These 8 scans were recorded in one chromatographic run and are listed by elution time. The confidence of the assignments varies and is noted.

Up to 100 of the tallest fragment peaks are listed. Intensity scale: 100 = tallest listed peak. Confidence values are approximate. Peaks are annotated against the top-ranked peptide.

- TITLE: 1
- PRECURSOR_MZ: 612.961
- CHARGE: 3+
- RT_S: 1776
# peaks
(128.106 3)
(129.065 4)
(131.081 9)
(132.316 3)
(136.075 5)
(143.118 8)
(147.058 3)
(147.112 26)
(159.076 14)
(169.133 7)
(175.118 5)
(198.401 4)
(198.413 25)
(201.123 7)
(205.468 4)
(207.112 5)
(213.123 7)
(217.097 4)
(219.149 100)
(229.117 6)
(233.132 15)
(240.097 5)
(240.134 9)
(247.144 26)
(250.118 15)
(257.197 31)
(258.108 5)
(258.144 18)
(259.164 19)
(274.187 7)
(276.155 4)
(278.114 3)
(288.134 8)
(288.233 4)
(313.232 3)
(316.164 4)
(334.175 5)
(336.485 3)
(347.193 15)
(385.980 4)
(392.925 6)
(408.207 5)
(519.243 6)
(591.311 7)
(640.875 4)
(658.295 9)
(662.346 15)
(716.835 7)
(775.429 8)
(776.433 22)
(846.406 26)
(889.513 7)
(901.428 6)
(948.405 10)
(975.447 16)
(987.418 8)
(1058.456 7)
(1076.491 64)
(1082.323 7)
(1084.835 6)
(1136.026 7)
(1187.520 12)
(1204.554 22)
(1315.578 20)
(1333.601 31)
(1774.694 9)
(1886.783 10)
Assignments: y1 +K = 147.112, y2 +E = 276.155, y3 +A = 347.193, y5 +GN[Deamidated] = 519.243, y8 +GNR = 846.406, y9 +E = 975.447, y10 +T = 1076.491, y11 +Q = 1204.554, y12 +E = 1333.601, y13 2+ +V = 716.835, b2 +VF = 247.144, b3 +S = 334.175, y2-H2O = 258.144, y11-NH3 = 1187.520, y12-H2O = 1315.578, y12-H2O 2+ = 658.295, b3-H2O = 316.164, a2 = 219.149, SA-CO internal = 131.081, SA internal = 159.076, VE-CO internal = 201.123, VE internal = 229.117, EQ-H2O internal = 240.097, EQ internal = 258.108
Sequences that fit: {"VFSAVEQTEGNRGN[Deamidated]AEK": 0.90}

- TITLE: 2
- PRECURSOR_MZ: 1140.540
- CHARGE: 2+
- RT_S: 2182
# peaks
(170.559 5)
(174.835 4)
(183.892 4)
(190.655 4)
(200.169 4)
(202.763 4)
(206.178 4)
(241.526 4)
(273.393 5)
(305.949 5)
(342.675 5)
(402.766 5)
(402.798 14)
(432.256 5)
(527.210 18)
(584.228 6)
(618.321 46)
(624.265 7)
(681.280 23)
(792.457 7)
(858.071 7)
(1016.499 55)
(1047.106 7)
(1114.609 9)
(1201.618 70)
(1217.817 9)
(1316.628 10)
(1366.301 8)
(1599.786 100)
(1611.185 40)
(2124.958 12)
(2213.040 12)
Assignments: y4 = 432.256, y6 +GE = 618.321, y10 = 1016.499, y12 +GK = 1201.618, y13 +D = 1316.628, y16 +P[Oxidation]GI = 1599.786, b8 = 681.280, P[Oxidation]GPSGD internal = 527.210
Sequences that fit: {"GPP[Oxidation]GPSGDP[Oxidation]GIDGKP[Oxidation]GLDGESGLR": 0.35, "something else": 0.65}

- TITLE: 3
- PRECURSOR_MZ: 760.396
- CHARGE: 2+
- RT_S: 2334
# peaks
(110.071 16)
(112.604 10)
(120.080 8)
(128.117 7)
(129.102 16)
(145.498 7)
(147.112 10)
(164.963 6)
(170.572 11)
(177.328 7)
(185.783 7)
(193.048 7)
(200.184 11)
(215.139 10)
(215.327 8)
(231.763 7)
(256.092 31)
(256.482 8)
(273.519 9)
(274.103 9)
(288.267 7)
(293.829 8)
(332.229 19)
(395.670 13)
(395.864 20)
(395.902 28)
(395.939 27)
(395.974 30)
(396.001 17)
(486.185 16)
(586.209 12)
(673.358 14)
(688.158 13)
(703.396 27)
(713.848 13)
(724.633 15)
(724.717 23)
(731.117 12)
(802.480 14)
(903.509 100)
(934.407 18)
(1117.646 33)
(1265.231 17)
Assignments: y1 +K = 147.112, y2 +K[Carbamidomethyl] = 332.229, y5 +EEL = 703.396, y7 +TV = 903.509, y9 +TI = 1117.646, b3 +DGT = 274.103, y1-H2O = 129.102, b3-H2O = 256.092, b5-H2O = 486.185
Sequences that fit: {"DGTETITVEELK[Carbamidomethyl]K": 0.60, "DGTETITVE[Carbamidomethyl]ELKK": 0.05, "DGTETITVEE[Carbamidomethyl]LKK": 0.05, "something else": 0.30}

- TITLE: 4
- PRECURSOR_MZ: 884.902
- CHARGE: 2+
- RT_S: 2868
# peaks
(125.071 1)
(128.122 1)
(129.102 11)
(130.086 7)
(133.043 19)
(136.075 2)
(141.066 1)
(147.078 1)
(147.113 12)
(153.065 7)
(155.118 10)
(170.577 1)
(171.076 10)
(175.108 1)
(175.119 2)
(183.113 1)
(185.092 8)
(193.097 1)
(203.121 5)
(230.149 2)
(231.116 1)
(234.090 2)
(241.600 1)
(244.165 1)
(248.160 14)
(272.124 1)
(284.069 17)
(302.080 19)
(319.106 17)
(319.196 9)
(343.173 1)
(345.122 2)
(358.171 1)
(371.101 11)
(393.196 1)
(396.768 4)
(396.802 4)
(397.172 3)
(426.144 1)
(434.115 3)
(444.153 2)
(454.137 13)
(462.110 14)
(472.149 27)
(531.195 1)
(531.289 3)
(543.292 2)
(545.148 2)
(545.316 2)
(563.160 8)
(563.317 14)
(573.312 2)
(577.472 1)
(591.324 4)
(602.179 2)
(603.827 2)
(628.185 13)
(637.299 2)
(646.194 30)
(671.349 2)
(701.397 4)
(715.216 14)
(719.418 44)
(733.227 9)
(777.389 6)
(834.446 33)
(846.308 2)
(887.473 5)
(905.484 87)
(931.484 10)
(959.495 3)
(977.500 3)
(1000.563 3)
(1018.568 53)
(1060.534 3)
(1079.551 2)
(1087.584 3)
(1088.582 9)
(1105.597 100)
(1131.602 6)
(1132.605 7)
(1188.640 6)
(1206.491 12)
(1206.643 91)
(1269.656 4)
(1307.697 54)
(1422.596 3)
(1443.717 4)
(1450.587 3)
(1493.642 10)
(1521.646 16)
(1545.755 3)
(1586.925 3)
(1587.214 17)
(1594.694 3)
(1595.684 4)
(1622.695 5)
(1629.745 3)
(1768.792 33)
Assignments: y1 +K = 147.113, y2 +T = 248.160, y3 +A = 319.196, y5 +PF = 563.317, y6 +R = 719.418, y7 +D = 834.446, y8 +A = 905.484, y9 +L = 1018.568, y10 +S = 1105.597, y11 +T = 1206.643, y11 2+ = 603.827, y12 +T = 1307.697, b3 +C[Pyro-carbamidomethyl]SA = 302.080, b4 +C[Carbamidomethyl] = 462.110, b5 +T = 563.160, b11 = 1206.491, b14 +PFA = 1521.646, b15 +T = 1622.695, y1-H2O = 129.102, y1-NH3 = 130.086, y2-H2O = 230.149, y8-H2O = 887.473, y9-H2O = 1000.563, y10-H2O = 1087.584, y10-NH3 = 1088.582, y11-H2O = 1188.640, b3-H2O = 284.069, b5-H2O = 545.148, b6-H2O = 646.194, b7-H2O = 733.227, b8-H2O = 846.308, a4 = 434.115, a14 = 1493.642, a15 = 1594.694, precursor = 1768.792, SAC[Carbamidomethyl] internal = 319.106, ADR internal = 343.173, C(cam) immonium = 133.043, a15 isotope = 1595.684
Sequences that fit: {"C[Pyro-carbamidomethyl]SAC[Carbamidomethyl]TTSLADRPFATK": 0.70, "something else": 0.30}

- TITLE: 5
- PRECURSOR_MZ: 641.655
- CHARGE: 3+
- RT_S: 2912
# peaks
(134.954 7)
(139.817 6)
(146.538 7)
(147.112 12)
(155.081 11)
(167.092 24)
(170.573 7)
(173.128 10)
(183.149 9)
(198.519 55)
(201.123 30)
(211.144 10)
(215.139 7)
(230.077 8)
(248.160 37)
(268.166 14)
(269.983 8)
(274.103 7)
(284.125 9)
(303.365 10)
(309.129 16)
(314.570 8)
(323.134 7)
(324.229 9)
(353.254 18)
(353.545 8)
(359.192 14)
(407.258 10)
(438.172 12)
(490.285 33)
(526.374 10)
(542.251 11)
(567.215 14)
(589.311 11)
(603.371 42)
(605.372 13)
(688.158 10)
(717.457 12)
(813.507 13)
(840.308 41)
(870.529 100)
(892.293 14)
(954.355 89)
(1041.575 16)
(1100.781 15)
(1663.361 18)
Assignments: y1 +K = 147.112, y2 +T = 248.160, y4 +IE = 490.285, y5 +I = 603.371, y7 +PL = 813.507, y7 2+ = 407.258, y8 +G = 870.529, b2 +[Carbamidomethyl]-HN = 309.129, b3 +E = 438.172, b4 +E = 567.215, b7 +TGD = 840.308, b8 +N = 954.355, y3-H2O = 359.192, a1 = 167.092, GP internal = 155.081, PL-CO internal = 183.149, PL internal = 211.144, DN internal = 230.077, GPL internal = 268.166, TGD internal = 274.103, PLI internal = 324.229
Sequences that fit: {"[Carbamidomethyl]-HNEETGDNVGPLIIETK": 0.55, "H[Carbamidomethyl]NEETGDNVGPLIIETK": 0.20, "something else": 0.25}

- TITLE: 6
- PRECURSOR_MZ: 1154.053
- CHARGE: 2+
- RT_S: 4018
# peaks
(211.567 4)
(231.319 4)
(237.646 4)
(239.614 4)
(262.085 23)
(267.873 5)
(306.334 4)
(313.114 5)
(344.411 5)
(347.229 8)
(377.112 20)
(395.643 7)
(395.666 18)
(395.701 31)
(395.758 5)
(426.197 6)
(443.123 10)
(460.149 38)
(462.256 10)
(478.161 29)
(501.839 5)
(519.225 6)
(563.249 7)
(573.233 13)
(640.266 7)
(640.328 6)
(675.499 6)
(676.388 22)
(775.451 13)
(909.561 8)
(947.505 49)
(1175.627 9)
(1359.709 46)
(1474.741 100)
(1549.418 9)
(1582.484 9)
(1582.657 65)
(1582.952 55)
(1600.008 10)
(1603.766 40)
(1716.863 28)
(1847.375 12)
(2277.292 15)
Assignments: y3 +SIK = 347.229, y4 +D = 462.256, y6 +TL = 676.388, y7 +V = 775.451, y9 +GD = 947.505, y13 = 1359.709, y14 +N[Deamidated] = 1474.741, y15 +E = 1603.766, y16 +L = 1716.863, b2 +M[Oxidation]N = 262.085, b3 +D = 377.112, b4 +T = 478.161, b3-CH4SO = 313.114, b4-H2O = 460.149, b5-H2O = 573.233, b6-CH4SO = 640.328
Sequences that fit: {"M[Oxidation]NDTILEN[Deamidated]GQNIGDVTLDSIK": 0.98}

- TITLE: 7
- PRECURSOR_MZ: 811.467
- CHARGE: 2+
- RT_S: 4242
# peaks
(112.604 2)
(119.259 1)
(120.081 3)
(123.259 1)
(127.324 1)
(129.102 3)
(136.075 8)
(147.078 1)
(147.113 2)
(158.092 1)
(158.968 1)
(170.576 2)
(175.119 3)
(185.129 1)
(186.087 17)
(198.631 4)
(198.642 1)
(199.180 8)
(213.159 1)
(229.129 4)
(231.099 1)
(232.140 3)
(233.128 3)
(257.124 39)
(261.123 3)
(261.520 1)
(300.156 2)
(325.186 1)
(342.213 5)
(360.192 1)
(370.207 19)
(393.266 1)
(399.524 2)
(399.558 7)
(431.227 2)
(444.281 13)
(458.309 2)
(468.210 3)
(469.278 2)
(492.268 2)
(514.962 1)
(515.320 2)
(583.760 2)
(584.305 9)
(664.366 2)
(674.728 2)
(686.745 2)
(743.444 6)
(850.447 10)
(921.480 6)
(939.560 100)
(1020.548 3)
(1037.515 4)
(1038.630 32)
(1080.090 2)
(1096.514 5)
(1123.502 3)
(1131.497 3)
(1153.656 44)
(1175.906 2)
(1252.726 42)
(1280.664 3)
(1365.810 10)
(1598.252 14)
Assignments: y1 +R = 175.119, y2 +G = 232.140, y4 +LL = 458.309, y7 +GVE = 743.444, y9 +PV = 939.560, y10 +V = 1038.630, y11 +D = 1153.656, y12 +V = 1252.726, y13 +I = 1365.810, b2 +[Carbamidomethyl]-AG = 186.087, b3 +A = 257.124, b4 +I = 370.207, b5 +V = 469.278, b6 +D = 584.305, a2 = 158.092, a3 = 229.129, a4 = 342.213, AI internal = 185.129, IV internal = 213.159
Sequences that fit: {"[Carbamidomethyl]-AGAIVDVPVGVELLGR": 0.75, "something else": 0.25}

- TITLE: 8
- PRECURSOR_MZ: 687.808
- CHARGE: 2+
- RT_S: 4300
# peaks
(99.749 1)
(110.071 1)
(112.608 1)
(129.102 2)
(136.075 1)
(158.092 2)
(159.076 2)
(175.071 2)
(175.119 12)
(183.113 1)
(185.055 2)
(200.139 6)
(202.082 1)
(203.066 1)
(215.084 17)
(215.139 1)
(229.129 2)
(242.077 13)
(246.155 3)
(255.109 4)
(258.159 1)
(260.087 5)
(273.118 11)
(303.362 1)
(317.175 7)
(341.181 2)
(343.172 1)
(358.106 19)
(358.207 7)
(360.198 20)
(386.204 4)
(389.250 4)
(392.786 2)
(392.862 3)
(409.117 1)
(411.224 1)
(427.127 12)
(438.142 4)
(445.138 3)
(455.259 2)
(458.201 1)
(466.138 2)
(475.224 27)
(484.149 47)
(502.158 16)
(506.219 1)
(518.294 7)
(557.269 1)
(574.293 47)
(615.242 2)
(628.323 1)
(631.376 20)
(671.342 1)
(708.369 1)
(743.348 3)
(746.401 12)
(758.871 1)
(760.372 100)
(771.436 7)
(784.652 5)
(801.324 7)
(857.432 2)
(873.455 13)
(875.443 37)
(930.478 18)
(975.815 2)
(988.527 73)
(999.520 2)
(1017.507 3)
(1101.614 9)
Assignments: y1 +R = 175.119, y2 +A = 246.155, y3 +N = 360.198, y4 +D = 475.224, y5 +V = 574.293, y6 +W = 760.372, y7 +L = 873.455, y8 +G = 930.478, y9 +S = 1017.507, b3 +C[Pyro-carbamidomethyl]VD = 358.106, b4 +S = 445.138, b5 +G = 502.158, b6 +L = 615.242, b7 +W = 801.324, y1-NH3 = 158.092, y2-NH3 = 229.129, y3-NH3 = 343.172, y4-NH3 = 458.201, y5-NH3 = 557.269, y6-NH3 = 743.348, b4-H2O = 427.127, b5-H2O = 484.149, a2 = 215.084, DS-CO internal = 175.071, DS-H2O internal = 185.055, DS internal = 203.066, DSG-H2O internal = 242.077, DSG internal = 260.087
Sequences that fit: {"C[Pyro-carbamidomethyl]VDSGLWVDNAR": 0.70, "something else": 0.30}

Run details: The analysed material came from Schistosoma mansoni. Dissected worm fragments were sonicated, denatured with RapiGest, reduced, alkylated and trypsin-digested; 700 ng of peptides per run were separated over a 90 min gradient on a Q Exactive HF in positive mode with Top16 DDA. Conditions of this sample: material: esophageal fragment of adult worm; time: adult, 45 days after mouse infection. Proteolysis was carried out with trypsin. Which instrument? Q Exactive HF.